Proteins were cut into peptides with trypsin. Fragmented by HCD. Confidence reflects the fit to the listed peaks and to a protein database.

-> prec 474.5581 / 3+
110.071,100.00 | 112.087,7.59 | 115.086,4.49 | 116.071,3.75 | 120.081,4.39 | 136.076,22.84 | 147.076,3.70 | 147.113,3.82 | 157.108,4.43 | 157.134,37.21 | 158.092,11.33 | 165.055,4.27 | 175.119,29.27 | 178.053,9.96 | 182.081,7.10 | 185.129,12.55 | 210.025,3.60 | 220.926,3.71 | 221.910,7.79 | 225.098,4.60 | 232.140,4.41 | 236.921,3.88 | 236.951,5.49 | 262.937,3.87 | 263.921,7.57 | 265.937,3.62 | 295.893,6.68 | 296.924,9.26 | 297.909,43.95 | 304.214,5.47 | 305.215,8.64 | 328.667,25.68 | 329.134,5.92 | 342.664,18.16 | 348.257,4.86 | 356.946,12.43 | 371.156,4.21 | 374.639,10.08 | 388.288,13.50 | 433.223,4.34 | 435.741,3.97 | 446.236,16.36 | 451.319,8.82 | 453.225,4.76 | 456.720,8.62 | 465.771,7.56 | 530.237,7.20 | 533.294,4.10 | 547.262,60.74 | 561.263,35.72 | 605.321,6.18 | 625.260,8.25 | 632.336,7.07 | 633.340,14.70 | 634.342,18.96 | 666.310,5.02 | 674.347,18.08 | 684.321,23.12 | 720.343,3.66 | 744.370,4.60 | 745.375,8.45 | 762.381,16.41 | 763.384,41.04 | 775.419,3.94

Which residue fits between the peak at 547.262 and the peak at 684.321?
The step is 137.059; histidine (H) has residue mass 137.059 and matches it.

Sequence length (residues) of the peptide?
A total of 11 residues.

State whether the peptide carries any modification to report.
Yes, as follows: oxidation on M10.

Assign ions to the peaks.
110.071 -> imm. H | 112.087 -> imm. R-NH3 | 120.081 -> imm. F | 157.108 -> y(1)-H2O | 158.092 -> y(1)-NH3 | 175.119 -> y(1) | 342.664 -> b(5)^2+ | 446.236 -> y(4)-CH4SO | 453.225 -> prec-CH4SO^3+ | 456.720 -> b(7)^2+ | 530.237 -> b(4)-NH3 | 547.262 -> b(4) | 561.263 -> y(5)-CH4SO | 625.260 -> y(5) | 666.310 -> b(5)-H2O | 674.347 -> y(6)-CH4SO | 684.321 -> b(5)

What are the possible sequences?
RQFDHLDSTM(+15.99)R
Assignment confidence: 0.98

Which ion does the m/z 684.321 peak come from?
Ion: b(5). m/z: 684.321. Corresponds to the first 5 residues (RQFDH), charge 1+.

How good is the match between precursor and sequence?
Compared with the calculated m/z (474.5579), the error amounts to +0.5 ppm.